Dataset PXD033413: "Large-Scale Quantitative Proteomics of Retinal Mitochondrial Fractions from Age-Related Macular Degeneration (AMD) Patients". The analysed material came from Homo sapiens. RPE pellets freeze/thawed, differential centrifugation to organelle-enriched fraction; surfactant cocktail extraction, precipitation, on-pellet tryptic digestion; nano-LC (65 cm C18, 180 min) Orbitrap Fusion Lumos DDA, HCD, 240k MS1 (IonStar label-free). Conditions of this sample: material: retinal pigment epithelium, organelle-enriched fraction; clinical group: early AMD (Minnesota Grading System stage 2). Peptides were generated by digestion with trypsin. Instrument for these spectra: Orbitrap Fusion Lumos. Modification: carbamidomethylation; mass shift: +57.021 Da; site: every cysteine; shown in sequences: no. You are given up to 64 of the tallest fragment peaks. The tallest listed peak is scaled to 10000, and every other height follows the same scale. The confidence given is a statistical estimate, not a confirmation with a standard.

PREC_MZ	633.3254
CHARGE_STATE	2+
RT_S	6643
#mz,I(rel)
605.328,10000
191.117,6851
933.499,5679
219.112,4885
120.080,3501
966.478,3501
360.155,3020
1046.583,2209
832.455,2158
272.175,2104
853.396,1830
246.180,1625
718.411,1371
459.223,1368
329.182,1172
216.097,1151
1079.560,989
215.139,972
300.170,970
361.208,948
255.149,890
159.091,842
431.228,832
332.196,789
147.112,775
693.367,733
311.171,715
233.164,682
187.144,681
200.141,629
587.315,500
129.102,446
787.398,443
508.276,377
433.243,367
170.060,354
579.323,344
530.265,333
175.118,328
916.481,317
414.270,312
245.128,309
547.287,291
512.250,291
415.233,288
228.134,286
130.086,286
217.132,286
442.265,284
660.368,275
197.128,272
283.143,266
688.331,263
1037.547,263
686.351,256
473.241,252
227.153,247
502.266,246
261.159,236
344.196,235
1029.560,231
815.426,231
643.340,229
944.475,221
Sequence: WLLCNGSLFR
Confidence: almost certain
Not ruled out: none
Mods: only the fixed ones | Molecular formula: C58H88N16O14S | Calculated monoisotopic mass: 1264.6387 Da | Precursor mass error: -1.9 ppm | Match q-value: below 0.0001 | From protein: Transmembrane protein 161A (TMEM161A, Q9NX61) | Location: 30-39 | Organism: Homo sapiens | Neutral mass: 1264.636 Da | Order not shown by the fragments: G6-F9
Fragment assignments:
| m/z | ion |
|---|---|
| 120.080 | imm F |
| 966.478 | y8 |
| 272.175 | a2 |
| 853.396 | y7 |
| 1079.560 | y9 |
| 300.170 | b2 |
| 159.091 | imm W |
| 693.367 | y6 |
| 579.323 | y5 |
| 175.118 | y1 |